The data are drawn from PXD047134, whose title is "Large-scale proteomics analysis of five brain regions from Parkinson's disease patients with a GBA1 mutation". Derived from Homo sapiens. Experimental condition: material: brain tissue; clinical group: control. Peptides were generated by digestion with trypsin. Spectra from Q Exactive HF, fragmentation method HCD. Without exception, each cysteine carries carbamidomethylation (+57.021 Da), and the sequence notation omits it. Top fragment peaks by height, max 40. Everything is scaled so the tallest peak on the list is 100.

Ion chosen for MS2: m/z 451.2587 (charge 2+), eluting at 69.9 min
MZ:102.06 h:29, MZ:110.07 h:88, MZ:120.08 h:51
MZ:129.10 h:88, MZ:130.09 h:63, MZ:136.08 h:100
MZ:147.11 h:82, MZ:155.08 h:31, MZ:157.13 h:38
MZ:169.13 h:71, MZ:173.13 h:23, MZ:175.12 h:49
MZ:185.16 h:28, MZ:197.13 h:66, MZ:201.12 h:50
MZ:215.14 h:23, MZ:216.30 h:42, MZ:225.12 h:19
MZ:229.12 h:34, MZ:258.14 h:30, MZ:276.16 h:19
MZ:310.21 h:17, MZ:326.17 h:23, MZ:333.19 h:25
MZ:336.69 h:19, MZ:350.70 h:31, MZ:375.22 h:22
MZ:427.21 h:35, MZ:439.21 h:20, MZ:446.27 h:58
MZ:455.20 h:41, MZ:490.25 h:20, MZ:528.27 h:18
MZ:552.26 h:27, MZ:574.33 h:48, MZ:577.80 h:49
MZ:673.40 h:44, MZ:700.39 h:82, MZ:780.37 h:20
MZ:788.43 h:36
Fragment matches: y1+ 175.12; a2+ 201.12; b2+ 229.12; y3+ 333.19; b4-NH3+ 439.21; y4+ 446.27; y5+ 574.33; y6+ 673.40; y7+ 788.43
Proposed sequence: LDVQLASR [very high, 99%]
Bond coverage: 6 of 7
Species: Homo sapiens
Measured neutral mass: 900.503 Da